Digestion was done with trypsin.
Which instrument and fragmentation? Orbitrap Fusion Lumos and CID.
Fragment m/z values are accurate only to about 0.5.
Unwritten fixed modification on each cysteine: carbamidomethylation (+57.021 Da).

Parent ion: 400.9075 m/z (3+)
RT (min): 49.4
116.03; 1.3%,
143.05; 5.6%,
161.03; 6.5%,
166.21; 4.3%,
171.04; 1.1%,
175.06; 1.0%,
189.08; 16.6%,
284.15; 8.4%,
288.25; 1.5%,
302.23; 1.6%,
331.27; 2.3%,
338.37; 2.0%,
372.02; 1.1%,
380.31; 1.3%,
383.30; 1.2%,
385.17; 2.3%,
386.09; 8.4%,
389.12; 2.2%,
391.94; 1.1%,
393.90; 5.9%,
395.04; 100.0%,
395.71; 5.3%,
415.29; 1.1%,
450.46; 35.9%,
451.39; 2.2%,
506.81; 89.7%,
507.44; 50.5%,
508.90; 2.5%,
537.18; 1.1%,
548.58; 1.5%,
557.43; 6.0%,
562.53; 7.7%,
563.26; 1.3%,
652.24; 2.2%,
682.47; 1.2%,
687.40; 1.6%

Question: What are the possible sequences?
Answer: STLLNLLDRR
Confidence: 99%

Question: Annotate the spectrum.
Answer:
161.03,a2
166.21,y2(2+)
189.08,b2
284.15,b3-H2O
331.27,y2
393.90,y6(2+)
395.04,prec-H2O(3+)
450.46,y7(2+)
506.81,y8(2+)
557.43,y9(2+)